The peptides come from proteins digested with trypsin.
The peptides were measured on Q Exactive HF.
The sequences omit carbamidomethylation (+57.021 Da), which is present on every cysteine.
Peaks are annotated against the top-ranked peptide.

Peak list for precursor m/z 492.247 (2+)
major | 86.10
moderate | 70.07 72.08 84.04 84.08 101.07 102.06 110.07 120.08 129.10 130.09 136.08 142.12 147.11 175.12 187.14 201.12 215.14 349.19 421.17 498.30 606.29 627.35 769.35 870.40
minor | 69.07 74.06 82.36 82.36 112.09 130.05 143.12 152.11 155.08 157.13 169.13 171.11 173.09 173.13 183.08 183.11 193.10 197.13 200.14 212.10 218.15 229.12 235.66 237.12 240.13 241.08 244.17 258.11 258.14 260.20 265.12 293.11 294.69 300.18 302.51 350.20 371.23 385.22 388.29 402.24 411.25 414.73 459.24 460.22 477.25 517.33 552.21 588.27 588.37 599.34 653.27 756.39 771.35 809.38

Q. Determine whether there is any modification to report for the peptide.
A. None to report.

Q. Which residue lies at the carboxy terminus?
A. K (lysine).

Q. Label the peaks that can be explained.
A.
| m/z | ion |
|---|---|
| 147.11 | y1 |
| 218.15 | y2 |
| 349.19 | y3 |
| 477.25 | y4 |
| 606.29 | y5 |
| 769.35 | y6 |
| 870.40 | y7 |
| 215.14 | b2 |
| 129.10 | y1-H2O |
| 130.09 | y1-NH3 |
| 200.14 | y2-H2O |
| 201.12 | y2-NH3 |
| 459.24 | y4-H2O |
| 460.22 | y4-NH3 |
| 588.27 | y5-H2O |
| 197.13 | b2-H2O |
| 187.14 | a2 |
| 350.20 | a3 |
| 237.12 | internal TY-CO |
| 258.11 | internal EQ |
| 265.12 | internal TY |
| 293.11 | internal YE |
| 421.17 | internal YEQ |
| 552.21 | internal YEQM |
| 74.06 | immonium T |
| 84.04 | immonium E-H2O |
| 84.08 | immonium K-NH3 |
| 86.10 | immonium L/I |
| 101.07 | immonium Q |
| 102.06 | immonium E |
| 136.08 | immonium Y |

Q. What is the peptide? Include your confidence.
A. ITYEQMAK [almost certain]
Another precursor seems to contribute: VREIEEEAEKLK, 3+, precursor 491.60. Ions: y2 260.20, b3 385.22, y3 388.29, b4 498.30, y4 517.33, y5 588.37, b5 627.35, b6 756.39